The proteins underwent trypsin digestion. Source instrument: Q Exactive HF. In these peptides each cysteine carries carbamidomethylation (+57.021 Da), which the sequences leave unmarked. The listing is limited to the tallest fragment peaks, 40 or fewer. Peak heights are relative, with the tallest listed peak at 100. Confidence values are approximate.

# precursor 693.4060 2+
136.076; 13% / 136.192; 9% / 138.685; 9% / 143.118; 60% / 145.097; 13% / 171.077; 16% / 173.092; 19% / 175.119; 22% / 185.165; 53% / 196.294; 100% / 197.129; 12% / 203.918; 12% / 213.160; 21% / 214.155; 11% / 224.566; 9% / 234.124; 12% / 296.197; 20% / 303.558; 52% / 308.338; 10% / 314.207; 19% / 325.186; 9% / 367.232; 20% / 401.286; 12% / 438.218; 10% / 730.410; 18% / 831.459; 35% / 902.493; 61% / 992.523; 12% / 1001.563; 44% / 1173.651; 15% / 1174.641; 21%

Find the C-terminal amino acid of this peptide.
R (arginine).

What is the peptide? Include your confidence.
1) VITAVATAEELLR (99%)

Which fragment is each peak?
902.493 (y8), 185.165 (a2), 1001.563 (y9), 831.459 (y7), 175.119 (y1), 213.160 (b2), 296.197 (b3-H2O), 367.232 (b4-H2O), 173.092 (TA internal), 314.207 (b3), 730.410 (y6), 1173.651 (y11), 145.097 (TA-CO internal), 401.286 (y3)

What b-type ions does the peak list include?
b2 and b3.

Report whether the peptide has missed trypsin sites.
No.